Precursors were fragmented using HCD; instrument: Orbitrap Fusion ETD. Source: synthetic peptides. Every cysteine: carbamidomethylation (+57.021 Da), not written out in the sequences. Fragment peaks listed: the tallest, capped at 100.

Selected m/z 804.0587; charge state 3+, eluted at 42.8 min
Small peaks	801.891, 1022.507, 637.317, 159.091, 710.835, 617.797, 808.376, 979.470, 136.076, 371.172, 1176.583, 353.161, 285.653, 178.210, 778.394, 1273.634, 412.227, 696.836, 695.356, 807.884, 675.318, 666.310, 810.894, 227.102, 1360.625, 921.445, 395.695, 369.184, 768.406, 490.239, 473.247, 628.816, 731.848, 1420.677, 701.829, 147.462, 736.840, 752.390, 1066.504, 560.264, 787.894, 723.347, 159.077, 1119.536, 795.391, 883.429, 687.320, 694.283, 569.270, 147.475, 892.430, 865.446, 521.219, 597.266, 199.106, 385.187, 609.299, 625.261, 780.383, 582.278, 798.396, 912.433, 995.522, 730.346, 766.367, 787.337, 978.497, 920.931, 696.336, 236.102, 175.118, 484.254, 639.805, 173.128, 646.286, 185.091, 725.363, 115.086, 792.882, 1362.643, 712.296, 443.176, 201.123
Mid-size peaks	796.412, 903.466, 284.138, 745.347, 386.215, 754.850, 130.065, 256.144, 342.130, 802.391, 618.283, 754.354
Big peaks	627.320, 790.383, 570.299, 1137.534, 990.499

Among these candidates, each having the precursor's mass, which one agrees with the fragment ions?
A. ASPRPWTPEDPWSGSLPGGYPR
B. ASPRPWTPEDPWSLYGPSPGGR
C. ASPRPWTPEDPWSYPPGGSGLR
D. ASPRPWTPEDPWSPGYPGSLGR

Best fit: B
Matches among the b and y ions: 18 for A, 28 for B, 18 for C and 18 for D.

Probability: 0.99
Ions assigned: 136.08 (Y immonium); 159.08 (b2); 159.09 (W immonium); 173.13 (SL-CO internal); 175.12 (y1); 185.09 (SP internal); 199.11 (TP internal); 201.12 (SL internal); 227.10 (PE internal); 256.14 (PW-CO internal); 284.14 (PW internal); 285.65 (y6²⁺); 342.13 (PED internal); 353.16 (PWS-H2O internal); 369.18 (y4-NH3); 371.17 (PWS internal); 385.19 (PWT internal); 386.22 (y4); 395.70 (y8²⁺); 412.23 (b4); 443.18 (TPED internal); 473.25 (y5); 484.25 (PWSL internal); 560.26 (b10-H2O²⁺); 569.27 (b10²⁺); 570.30 (y6); 617.80 (b11²⁺); 625.26 (PEDPW internal); 627.32 (y7); 637.32 (y12²⁺); 695.36 (b6); 701.83 (b12-H2O²⁺); 710.84 (b12²⁺); 712.30 (PEDPWS internal); 745.35 (b13-H2O²⁺); 754.35 (b13²⁺); 754.85 (b13²⁺ 13C); 768.41 (a7); 778.39 (b7-H2O); 780.38 (y21³⁺); 790.38 (y8); 796.41 (b7); 801.89 (b14-H2O²⁺); 802.39 (b14-H2O²⁺ 13C); 807.88 (y15²⁺); 808.38 (y15²⁺ 13C); 810.89 (b14²⁺); 883.43 (b15-H2O²⁺); 892.43 (b15²⁺); 903.47 (y9); 912.43 (b16-NH3²⁺); 920.93 (b16²⁺); 990.50 (y10); 1022.51 (b9); 1137.53 (b10); 1176.58 (y11); 1273.63 (y12); 1420.68 (b12)